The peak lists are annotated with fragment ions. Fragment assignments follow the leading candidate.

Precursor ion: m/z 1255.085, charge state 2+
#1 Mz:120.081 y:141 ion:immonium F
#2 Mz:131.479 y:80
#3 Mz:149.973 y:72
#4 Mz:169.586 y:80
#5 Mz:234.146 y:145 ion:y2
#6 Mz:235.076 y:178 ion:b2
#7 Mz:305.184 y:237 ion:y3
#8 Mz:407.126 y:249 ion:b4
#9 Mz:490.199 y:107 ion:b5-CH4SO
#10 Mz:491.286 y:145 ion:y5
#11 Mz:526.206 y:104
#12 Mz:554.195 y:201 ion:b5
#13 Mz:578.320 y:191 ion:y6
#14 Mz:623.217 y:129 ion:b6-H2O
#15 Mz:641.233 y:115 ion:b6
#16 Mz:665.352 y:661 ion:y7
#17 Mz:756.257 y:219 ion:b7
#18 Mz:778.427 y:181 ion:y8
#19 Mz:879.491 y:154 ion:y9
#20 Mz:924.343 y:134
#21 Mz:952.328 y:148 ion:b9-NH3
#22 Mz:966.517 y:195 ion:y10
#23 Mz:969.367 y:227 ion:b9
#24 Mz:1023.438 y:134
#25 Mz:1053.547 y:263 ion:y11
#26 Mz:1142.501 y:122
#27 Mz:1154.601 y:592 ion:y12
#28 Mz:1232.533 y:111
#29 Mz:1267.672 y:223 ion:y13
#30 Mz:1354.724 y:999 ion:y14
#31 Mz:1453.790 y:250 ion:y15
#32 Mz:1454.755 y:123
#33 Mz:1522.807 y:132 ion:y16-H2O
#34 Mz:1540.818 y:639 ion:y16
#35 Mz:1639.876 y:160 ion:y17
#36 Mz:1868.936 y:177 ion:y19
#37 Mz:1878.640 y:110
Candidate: M[+15.9949]SGDFSDNVSVSITSSTISSSVASK
Reliability: firm, 99%
Calculated mass: 2508.1537 Da
Explained intensity: 87%
Bond coverage: 20 of 24
Precursor neutral mass: 2508.155 Da
Order not shown by the fragments: M1-S2, G3-D4, S21-V22, S24-K25

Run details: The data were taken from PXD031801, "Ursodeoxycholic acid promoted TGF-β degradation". organism=Mus musculus. Conditions of this sample: strain: HEK293T; material: immunoprecipitate from cells. Proteolytic enzyme: trypsin. Mass spectrometer Orbitrap Fusion Lumos, fragmentation HCD.